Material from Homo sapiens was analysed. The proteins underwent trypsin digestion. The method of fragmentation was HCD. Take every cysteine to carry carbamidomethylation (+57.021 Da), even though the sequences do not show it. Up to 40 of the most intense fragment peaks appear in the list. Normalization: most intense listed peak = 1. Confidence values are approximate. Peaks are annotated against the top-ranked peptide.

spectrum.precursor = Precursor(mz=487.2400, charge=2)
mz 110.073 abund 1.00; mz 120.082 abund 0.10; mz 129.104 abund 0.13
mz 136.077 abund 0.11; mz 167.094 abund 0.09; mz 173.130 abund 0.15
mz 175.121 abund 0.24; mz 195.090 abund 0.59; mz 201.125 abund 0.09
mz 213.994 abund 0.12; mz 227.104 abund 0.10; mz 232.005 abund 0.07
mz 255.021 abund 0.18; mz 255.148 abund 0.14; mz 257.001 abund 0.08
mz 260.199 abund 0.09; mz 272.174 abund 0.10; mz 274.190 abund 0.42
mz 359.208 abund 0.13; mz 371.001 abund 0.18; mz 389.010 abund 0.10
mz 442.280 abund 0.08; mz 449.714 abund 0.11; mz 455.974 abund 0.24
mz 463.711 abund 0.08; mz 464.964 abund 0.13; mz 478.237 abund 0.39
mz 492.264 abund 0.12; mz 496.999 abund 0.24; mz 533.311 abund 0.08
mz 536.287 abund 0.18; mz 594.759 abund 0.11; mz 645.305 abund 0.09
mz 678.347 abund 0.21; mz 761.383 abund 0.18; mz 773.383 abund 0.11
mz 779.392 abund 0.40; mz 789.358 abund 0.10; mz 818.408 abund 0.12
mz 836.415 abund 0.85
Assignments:
- y1+ +R, 175.121
- y4+ +VMS, 492.264
- y5+ +W, 678.347
- y6+ +T, 779.392
- y7+ +G, 836.415
- b2+ +HG, 195.090
- y6-H2O+, 761.383
- y7-H2O+, 818.408
- a2+, 167.094
- precursor-H2O++, 478.237
- immonium H, 110.073
Best match: HGTWVMSR (near certain, 99%)
Mods: none
Cleavages seen: 5 of 7
Protein's organism: Homo sapiens
Measured neutral mass: 972.465 Da
Residues whose order the peaks leave open: V5-S7